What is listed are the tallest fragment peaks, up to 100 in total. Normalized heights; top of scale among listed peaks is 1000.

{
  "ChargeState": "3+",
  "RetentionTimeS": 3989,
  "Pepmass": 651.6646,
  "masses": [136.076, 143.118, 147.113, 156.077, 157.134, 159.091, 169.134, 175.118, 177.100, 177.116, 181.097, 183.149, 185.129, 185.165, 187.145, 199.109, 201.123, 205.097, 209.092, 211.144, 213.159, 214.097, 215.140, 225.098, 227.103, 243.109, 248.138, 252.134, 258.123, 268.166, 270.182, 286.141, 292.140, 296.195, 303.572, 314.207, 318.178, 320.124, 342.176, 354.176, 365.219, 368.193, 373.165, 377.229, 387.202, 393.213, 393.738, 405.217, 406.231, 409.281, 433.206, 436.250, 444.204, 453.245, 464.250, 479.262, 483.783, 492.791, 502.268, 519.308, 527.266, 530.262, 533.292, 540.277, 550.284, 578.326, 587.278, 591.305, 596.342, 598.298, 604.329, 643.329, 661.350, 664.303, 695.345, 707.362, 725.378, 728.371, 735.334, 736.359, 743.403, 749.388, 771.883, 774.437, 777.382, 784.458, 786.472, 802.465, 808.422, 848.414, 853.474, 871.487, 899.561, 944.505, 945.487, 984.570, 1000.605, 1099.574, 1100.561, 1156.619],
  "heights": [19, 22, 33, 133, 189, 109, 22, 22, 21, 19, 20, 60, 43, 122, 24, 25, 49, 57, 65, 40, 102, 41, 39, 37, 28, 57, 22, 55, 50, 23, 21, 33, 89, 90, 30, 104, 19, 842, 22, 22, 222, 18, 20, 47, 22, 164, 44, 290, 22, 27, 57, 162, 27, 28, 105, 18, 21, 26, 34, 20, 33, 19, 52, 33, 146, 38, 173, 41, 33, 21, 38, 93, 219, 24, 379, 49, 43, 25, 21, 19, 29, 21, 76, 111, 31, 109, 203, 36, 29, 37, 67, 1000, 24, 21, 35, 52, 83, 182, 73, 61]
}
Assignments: 695.345 (y7); 1099.574 (y11); 393.213 (b4-H2O); 550.284 (y11++); 156.077 (y1); 159.091 (imm(W)); 464.250 (b5-H2O); 643.329 (y12++); 292.140 (internal-PGH); 771.883 (y14++); 209.092 (b2-H2O); 243.109 (y2); 725.378 (internal-PAIAWW); 225.098 (y2-H2O); 945.487 (y9); 540.277 (internal-PAGQVS); 808.422 (y8); 453.245 (internal-PAGQV); 227.103 (b2); 444.204 (internal-AWW); 199.109 (a2); 342.176 (y3); 354.176 (internal-PAGQ); 598.298 (y6); 736.359 (y13++)
Assignment: EPAIAWWPGHIPAGQVSH (confidence 99%)
PTMs: none
Precursor error: +1.4 ppm
Intensity explained: 25%
Source protein: N-acetylgalactosamine-6-sulfatase (GALNS, A0AAA9U1E9)
Protein's organism: Bos taurus
Measured neutral mass: 1951.972 Da
Peptide ends: one end was not made by the enzyme

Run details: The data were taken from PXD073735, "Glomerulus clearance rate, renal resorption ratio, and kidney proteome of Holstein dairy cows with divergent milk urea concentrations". Sample origin: Bos taurus. Recorded for this sample: strain: German Holstein; material: kidney cortex and medulla; medium: total mixed ration, 15% crude protein. Protein digestion was performed with trypsin. The peptides were measured on Q Exactive HF.